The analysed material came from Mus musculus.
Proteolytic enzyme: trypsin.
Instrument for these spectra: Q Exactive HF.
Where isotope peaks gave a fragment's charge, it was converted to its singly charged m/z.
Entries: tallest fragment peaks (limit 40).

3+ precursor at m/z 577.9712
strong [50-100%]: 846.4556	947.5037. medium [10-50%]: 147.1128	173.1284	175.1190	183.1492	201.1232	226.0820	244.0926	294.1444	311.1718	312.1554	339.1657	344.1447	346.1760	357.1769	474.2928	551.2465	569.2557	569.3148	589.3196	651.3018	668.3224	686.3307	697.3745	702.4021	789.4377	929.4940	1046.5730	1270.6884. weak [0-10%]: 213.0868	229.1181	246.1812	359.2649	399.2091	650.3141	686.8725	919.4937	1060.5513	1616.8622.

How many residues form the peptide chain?
The peptide is 16 residues long.

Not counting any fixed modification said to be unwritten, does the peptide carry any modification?
No.

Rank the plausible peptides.
ENIETVVTGSLDDLVK
Confidence: 0.99

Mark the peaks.
147.11 is y1 | 173.13 is TV-CO internal | 201.12 is TV internal | 226.08 is b2-H2O | 229.12 is LD internal | 244.09 is b2 | 246.18 is y2 | 339.17 is b3-H2O | 344.14 is LDD internal | 357.18 is b3 | 359.26 is y3 | 474.29 is y4 | 569.26 is b5-H2O | 589.32 is y5 | 668.32 is b6-H2O | 686.33 is b6 | 702.40 is y6 | 789.44 is y7 | 846.46 is y8 | 929.49 is y9-H2O | 947.50 is y9 | 1046.57 is y10

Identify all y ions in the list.
y1, y2, y3, y4, y5, y6, y7, y8, y9 and y10.

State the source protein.
Superkiller complex protein 8 (Skic8, Q9ERF3), residues 30 to 45.

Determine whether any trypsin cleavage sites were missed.
No, none.